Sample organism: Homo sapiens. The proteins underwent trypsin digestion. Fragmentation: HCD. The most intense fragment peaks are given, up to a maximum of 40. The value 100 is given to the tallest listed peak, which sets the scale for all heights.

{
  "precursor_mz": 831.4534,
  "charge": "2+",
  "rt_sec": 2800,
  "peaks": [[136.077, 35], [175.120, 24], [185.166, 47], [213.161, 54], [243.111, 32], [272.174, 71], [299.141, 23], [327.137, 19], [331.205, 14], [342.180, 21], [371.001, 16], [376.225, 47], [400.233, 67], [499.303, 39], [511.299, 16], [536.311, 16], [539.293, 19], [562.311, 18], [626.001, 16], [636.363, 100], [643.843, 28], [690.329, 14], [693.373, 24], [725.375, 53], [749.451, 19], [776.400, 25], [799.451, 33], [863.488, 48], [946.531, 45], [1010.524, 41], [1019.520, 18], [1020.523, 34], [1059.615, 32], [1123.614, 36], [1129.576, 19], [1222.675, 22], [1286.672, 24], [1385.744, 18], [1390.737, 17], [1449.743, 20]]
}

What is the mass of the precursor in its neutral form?
1660.892 Da, from (m/z − 1.00728) × 2.

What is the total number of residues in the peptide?
Number of residues: 13.

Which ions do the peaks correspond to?
Y immonium: 136.077
y1+: 175.120
a2+: 185.166
b2+: 213.161
y2+: 272.174
internal-YY-CO: 299.141
internal-YY: 327.137
b3+: 376.225
y3+: 400.233
y4+: 499.303
a4+: 511.299
b4+: 539.293
y9++: 562.311
y5+: 636.363
y10++: 643.843
y11-CH4SO++: 693.373
y11++: 725.375
y6+: 749.451
precursor-CH4SO++: 799.451
y7+: 863.488
y8-CH4SO+: 946.531
y8+: 1010.524
y9-CH4SO+: 1059.615
y9+: 1123.614
y10-CH4SO+: 1222.675
y10+: 1286.672
y11-CH4SO+: 1385.744
b11+: 1390.737
y11+: 1449.743

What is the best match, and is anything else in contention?
IVYYLM[Oxidation]NIHVQPR 0.99

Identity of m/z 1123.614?
The peak at m/z 1123.614 belongs to y9+, i.e. the last 9 residues (LMNIHVQPR), charge 1+.

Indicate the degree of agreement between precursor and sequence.
Compared with the calculated m/z (831.4452), the error amounts to +9.8 ppm.